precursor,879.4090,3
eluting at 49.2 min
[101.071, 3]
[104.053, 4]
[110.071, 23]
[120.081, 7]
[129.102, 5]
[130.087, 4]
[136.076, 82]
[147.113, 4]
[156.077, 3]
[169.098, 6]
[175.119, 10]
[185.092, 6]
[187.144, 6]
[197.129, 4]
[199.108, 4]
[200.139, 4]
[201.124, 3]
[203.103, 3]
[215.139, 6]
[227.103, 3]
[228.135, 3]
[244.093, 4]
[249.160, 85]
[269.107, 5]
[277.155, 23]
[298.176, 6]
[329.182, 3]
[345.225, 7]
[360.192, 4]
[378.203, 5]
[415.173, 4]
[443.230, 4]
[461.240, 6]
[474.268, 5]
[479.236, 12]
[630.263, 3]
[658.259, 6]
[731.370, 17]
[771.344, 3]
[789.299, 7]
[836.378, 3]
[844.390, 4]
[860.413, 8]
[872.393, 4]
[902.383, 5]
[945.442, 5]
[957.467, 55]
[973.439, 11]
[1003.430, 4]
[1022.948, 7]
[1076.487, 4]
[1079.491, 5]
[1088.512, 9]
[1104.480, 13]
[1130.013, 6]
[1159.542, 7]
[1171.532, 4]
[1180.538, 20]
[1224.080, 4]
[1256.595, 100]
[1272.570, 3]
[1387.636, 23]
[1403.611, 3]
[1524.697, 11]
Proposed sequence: YITTLNENYHMPAMPEGAEEGIR (very strong)
PTMs: none; Molecular formula: C114H174N30O38S2; Intensity explained: 84%; Backbone bonds with an ion: 16 of 22
Peak annotations: 1256.595 -> y12, 249.160 -> a2, 136.076 -> immonium Y, 957.467 -> y9, 277.155 -> b2, 1387.636 -> y13, 110.071 -> immonium H, 1180.538 -> y21++, 731.370 -> y7, 479.236 -> y9++, 1524.697 -> y14, 175.119 -> y1, 1088.512 -> y10, 860.413 -> y8, 1022.948 -> y18++, 345.225 -> y3, 1159.542 -> y11, 1130.013 -> y20++, 215.139 -> internal-IT, 461.240 -> b4-H2O, 187.144 -> internal-IT-CO, 185.092 -> internal-TT-H2O, 169.098 -> internal-PA, 378.203 -> b3, 269.107 -> internal-HM, 1079.491 -> y19++, 474.268 -> y4, 197.129 -> internal-IT-H2O, 200.139 -> internal-LN-CO, 104.053 -> immonium M, 244.093 -> internal-NE, 360.192 -> b3-H2O, 415.173 -> internal-NYH, 1171.532 -> y21-H2O++, 199.108 -> internal-PE-CO, 844.390 -> y15++, 203.103 -> internal-TT, 227.103 -> internal-PE, 329.182 -> internal-TLN, 228.135 -> internal-LN

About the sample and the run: Proteolysis was carried out with trypsin. Tandem mass spectra were obtained by HCD.